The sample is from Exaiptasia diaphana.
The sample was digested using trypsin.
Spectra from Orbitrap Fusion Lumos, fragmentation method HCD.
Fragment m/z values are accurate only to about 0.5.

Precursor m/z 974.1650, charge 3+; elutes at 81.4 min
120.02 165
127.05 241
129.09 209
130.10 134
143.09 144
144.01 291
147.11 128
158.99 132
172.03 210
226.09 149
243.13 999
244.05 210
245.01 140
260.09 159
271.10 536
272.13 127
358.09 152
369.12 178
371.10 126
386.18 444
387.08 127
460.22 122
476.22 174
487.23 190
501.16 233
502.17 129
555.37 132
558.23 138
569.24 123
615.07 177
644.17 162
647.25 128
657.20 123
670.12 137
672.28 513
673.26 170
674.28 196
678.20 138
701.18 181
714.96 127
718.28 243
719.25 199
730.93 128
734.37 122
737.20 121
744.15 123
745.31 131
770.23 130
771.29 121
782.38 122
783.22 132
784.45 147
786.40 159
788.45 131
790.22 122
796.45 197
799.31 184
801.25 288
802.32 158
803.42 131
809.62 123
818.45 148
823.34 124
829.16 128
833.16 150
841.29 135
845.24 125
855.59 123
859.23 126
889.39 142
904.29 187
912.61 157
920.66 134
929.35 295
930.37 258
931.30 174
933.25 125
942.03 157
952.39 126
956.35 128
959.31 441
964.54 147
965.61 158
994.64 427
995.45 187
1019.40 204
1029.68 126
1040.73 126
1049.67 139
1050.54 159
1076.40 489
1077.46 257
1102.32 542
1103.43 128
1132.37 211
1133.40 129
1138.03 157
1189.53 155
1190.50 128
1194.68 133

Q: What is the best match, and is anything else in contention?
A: (cam)-NVDFNASQAGGNASDILIFKEPVSELK (prob. 85%)

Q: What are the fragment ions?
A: 243.13 -> a2+; 1102.32 -> y21++; 271.10 -> b2+; 672.28 -> y6+; 1076.40 -> y9+; 386.18 -> b3+; 959.31 -> y18++; 994.64 -> y19++; 929.35 -> y8+; 144.01 -> a1+; 1077.46 -> y9+ M+1; 718.28 -> b6+; 172.03 -> b1+; 369.12 -> b3-NH3+; 476.22 -> y4+; 673.26 -> y6+ M+1; 120.02 -> immonium F; 260.09 -> y2+; 1189.53 -> y10+; 358.09 -> a3+; 1194.68 -> y23++; 1190.50 -> y10+ M+1; 647.25 -> b5+; 147.11 -> y1+; 387.08 -> b3+ M+1; 845.24 -> y15++; 933.25 -> b8+

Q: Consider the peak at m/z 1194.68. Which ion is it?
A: m/z 1194.68 is y23++: the last 23 residues (NASQAGGNASDILIFKEPVSELK), charge 2+.